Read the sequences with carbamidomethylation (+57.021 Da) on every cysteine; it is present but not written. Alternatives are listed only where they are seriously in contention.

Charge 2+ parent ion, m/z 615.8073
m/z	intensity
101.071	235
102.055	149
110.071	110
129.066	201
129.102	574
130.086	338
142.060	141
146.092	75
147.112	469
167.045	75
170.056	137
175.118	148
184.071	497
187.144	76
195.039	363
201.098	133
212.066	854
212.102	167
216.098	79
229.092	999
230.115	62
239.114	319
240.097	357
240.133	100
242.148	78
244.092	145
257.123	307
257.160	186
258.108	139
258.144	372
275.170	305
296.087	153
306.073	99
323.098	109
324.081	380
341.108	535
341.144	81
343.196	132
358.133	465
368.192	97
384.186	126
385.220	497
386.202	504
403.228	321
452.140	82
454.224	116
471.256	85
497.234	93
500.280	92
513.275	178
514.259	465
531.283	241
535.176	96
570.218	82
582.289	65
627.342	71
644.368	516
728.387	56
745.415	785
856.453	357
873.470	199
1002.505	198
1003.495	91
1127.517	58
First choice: NNEQTLQQQK
Probability correct: 99%
Other candidates: n/a
Molecular formula: C49H83N17O20
Bond coverage: 8 of 9
Measured neutral mass: 1229.600 Da
Stretches of unproven order: none
Fragment annotation:
101.071: immonium Q
102.055: immonium E
129.102: y1-18
130.086: y1-17
147.112: y1
201.098: a2
212.066: b2-17
216.098: NE-28 internal
229.092: b2
240.097: EQ-18 internal
242.148: LQ internal
244.092: NE internal
257.123: QQ internal
257.160: y2-18
258.108: EQ internal
258.144: y2-17
275.170: y2
341.108: b3-17
343.196: QTL internal
358.133: b3
385.220: y3-18
386.202: y3-17
403.228: y3
471.256: QTLQ internal
513.275: y4-18
514.259: y4-17
531.283: y4
570.218: b5-17
627.342: y5-17
644.368: y5
728.387: y6-17
745.415: y6
856.453: y7-17
873.470: y7
1002.505: y8

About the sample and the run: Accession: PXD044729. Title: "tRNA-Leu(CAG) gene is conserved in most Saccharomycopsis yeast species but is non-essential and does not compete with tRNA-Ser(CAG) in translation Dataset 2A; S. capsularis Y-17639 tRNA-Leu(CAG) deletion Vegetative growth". The specimen is from Saccharomycopsis capsularis. The protease here was trypsin. The instrument used was Q Exactive. Note that fragments of known charge are reported as if singly charged.